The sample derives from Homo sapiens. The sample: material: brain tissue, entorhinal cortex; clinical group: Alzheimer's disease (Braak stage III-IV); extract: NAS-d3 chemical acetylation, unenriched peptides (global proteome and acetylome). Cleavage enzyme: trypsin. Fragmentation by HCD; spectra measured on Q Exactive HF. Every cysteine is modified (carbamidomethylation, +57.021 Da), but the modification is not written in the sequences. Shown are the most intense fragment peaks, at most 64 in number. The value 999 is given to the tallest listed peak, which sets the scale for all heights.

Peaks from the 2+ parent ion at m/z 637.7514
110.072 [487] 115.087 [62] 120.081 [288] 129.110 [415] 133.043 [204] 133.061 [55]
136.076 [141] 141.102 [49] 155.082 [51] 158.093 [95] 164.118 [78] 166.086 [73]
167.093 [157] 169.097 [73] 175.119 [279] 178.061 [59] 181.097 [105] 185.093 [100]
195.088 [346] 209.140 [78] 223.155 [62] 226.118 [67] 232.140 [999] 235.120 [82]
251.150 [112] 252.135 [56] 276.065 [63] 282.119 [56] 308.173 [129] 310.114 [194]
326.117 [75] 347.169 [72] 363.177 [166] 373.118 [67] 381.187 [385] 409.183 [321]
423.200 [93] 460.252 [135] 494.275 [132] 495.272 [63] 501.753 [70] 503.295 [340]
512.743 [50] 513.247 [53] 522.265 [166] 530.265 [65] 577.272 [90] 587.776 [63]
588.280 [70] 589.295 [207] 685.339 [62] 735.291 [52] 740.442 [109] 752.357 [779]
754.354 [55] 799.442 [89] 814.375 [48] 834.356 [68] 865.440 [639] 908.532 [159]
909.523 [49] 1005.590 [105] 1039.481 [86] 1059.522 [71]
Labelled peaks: {"166.086": "y1 +F", "326.117": "y2 +C", "373.118": "b3 +DPC", "735.291": "b6 +PHQ", "834.356": "b7 +V", "185.093": "a2", "110.072": "Imm-H", "120.081": "Imm-F", "133.043": "Imm-C(cam)"}
Best match: DPCPHQVDCF
Estimated confidence: 0.65
Observed mass: 1273.488 Da